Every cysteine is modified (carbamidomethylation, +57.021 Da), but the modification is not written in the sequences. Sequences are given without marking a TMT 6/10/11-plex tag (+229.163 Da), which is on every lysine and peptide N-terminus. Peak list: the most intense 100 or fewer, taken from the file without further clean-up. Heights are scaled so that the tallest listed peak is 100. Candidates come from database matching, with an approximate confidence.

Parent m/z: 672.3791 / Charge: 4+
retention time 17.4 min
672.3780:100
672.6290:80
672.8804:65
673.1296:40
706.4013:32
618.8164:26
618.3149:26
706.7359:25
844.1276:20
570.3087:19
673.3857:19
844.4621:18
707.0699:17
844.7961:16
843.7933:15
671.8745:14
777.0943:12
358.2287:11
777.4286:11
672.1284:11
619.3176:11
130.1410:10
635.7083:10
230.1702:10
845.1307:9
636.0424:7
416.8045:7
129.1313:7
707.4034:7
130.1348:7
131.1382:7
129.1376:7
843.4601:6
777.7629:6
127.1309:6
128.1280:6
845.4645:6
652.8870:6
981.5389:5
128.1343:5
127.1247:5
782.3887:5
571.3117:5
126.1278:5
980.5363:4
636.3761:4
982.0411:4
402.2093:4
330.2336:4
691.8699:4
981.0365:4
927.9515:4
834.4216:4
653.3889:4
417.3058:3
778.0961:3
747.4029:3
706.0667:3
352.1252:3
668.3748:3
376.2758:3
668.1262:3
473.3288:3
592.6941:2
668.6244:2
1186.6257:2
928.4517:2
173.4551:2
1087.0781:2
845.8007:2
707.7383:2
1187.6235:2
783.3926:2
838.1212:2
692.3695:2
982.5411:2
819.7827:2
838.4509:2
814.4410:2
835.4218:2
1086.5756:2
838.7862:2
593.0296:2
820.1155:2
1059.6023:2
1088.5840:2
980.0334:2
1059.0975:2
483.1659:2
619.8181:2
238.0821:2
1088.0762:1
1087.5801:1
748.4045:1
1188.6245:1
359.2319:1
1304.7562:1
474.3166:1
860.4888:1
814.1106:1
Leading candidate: QPDPDENKPMEDKVK - 99%
Mods: only the fixed ones
Elemental formula: C106[13C]16H200N24[15N]4O36S
Mass error: +2.0 ppm
Explained intensity: 68%
Cleavages seen: 8 of 14
Organism: Homo sapiens
Order taken from the database: P2-D3, P4-D5, N7-K8, P9-E11, K13-V14
Assigned peaks: {"672.38": "parent++++", "672.63": "parent++++ iso1", "672.88": "parent++++ iso2", "673.13": "parent++++ iso3", "706.40": "y12+++", "706.74": "y12+++ iso1", "570.31": "b3+", "707.07": "y12+++ iso2", "777.09": "y14+++", "358.23": "b1+", "777.43": "y14+++ iso1", "130.14": "reporter", "635.71": "y10+++", "230.17": "intact tag", "636.04": "y10+++ iso1", "416.80": "y3++", "129.13": "reporter", "707.40": "y12+++ iso3", "130.13": "reporter", "131.14": "reporter", "129.14": "reporter", "777.76": "y14+++ iso2", "127.13": "reporter", "128.13": "reporter", "652.89": "y7++", "128.13": "reporter", "127.12": "reporter", "782.39": "b5+", "571.31": "b3+ iso1", "126.13": "reporter", "636.38": "y10+++ iso2", "330.23": "a1+", "691.87": "b8++", "927.95": "b12++", "653.39": "y7++ iso1", "417.31": "y3++ iso1", "778.10": "y14+++ iso3", "668.37": "parent-NH3++++ iso1", "376.28": "y1+", "668.13": "parent-NH3++++", "592.69": "y9+++", "668.62": "parent-NH3++++ iso2", "928.45": "b12++ iso1", "783.39": "b5+ iso1", "692.37": "b8++ iso1", "593.03": "y9+++ iso1", "1059.60": "y12++ iso1", "1059.10": "y12++", "359.23": "b1+ iso1", "1304.76": "y7+", "474.32": "y4++"}

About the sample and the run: Organism of origin: Homo sapiens. Recorded for this sample: material: sperm from semen; clinical group: normal. Proteins were cut into peptides with trypsin. Precursors were fragmented using HCD; instrument: Orbitrap Fusion.